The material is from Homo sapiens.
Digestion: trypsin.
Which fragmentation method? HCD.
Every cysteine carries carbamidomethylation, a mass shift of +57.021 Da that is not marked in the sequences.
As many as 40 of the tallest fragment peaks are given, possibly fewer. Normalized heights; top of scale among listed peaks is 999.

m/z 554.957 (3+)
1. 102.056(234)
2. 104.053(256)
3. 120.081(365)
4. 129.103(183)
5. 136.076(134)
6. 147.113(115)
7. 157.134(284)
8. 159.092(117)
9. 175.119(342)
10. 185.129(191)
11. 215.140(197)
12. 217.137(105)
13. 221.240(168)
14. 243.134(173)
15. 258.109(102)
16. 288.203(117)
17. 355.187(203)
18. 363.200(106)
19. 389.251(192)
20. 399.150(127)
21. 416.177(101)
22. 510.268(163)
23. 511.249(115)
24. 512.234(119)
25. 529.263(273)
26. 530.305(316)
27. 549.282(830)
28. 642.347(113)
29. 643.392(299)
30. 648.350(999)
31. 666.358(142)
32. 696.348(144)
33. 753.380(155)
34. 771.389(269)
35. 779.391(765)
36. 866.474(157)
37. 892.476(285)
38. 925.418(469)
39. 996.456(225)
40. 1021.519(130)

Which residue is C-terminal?
Residue: arginine (R).

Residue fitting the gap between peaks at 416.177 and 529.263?
gap=113.086; residue=leucine or isoleucine (L/I); residue mass=113.084

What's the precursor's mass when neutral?
Taking the proton mass 1.00728 off the m/z and then multiplying by 3 gives 1661.849 Da.

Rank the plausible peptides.
QESALIELMVCTIR
How sure: almost certain

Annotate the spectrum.
102.06 E immonium, 104.05 M immonium, 157.13 int(AL-CO), 175.12 y1, 185.13 int(AL), 215.14 int(TI), 243.13 int(IE), 258.11 b2, 288.20 y2, 389.25 y3, 399.15 b4-NH3, 416.18 b4, 511.25 b5-H2O, 512.23 b5-NH3, 529.26 b5, 549.28 y4, 642.35 b6, 648.35 y5, 753.38 b7-H2O, 771.39 b7, 779.39 y6, 892.48 y7, 1021.52 y8

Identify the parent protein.
Cohesin subunit SA-1 (STAG1, Q8WVM7), residues 521 to 534.

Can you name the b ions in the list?
b2, b4, b5, b6 and b7.

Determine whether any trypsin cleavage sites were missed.
Count: 0.